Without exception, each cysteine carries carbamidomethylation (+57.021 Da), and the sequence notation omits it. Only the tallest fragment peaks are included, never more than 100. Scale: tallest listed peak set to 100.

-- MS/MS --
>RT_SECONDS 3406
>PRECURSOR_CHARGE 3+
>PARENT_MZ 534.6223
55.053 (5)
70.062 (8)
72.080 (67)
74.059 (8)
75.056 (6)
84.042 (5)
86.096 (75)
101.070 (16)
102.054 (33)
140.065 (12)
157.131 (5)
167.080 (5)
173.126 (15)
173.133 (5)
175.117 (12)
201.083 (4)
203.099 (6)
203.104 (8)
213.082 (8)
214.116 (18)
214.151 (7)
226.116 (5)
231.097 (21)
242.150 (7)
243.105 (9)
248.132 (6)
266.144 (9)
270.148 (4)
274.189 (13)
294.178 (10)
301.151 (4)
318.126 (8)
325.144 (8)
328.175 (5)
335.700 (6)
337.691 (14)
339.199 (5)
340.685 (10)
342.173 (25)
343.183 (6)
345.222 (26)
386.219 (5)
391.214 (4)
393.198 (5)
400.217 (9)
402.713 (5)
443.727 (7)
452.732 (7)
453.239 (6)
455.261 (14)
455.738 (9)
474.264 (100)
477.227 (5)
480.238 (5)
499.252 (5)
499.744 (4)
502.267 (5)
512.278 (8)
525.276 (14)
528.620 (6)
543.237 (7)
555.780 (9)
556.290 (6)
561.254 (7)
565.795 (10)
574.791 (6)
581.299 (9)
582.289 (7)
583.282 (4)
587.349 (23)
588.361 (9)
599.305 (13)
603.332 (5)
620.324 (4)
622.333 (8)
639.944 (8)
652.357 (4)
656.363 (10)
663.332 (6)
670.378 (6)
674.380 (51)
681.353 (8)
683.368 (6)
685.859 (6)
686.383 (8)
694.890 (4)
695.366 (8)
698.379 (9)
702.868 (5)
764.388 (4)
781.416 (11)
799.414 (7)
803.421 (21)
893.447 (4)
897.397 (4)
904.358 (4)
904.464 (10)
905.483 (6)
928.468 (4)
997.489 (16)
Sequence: VNQIGSVTESIEAVR
Probability correct: 99%
Lower-ranked matches: none
Chemical formula: C67H116N20O25
Monoisotopic mass: 1600.8420 Da
Protein match: phosphopyruvate hydratase (L484_003561, W9RDF9)
Protein positions: 353-367
Order not shown by the fragments: V1-N2
Peak annotations:
- y1, 175.12
- y2, 274.19
- y3, 345.22
- y4, 474.26
- y5, 587.35
- y5(2+), 294.18
- y6, 674.38
- y6(2+), 337.69
- y7, 803.42
- y8, 904.46
- y8(2+), 452.73
- y9(2+), 502.27
- b2, 214.12
- b3, 342.17
- b4, 455.26
- b5, 512.28
- b6, 599.31
- b7, 698.38
- b8, 799.41
- b9, 928.47
- y6-H2O, 656.36
- y8-H2O(2+), 443.73
- y11-NH3(2+), 565.80
- y12-NH3(2+), 622.33
- y13-H2O(2+), 685.86
- b3-NH3, 325.14
- b6-H2O, 581.30
- b6-NH3, 582.29
- b7-NH3, 681.35
- b8-H2O, 781.42
- b10-H2O, 997.49
- a7, 670.38
- prec-H2O(3+), 528.62
- int TE-CO, 203.10
- int TE, 231.10
- int QI, 242.15
- int NQ, 243.11
- int TES, 318.13
- V immonium, 72.08
- T immonium, 74.06
- L/I immonium, 86.10
- Q immonium, 101.07
- E immonium, 102.05

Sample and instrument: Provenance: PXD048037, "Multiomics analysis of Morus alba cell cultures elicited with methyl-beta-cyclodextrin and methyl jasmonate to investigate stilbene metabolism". The biological source of the sample is Morus alba. Protease: trypsin. Mass spectrometer: 6550 iFunnel Q-TOF LC/MS. Fragmentation method: CID.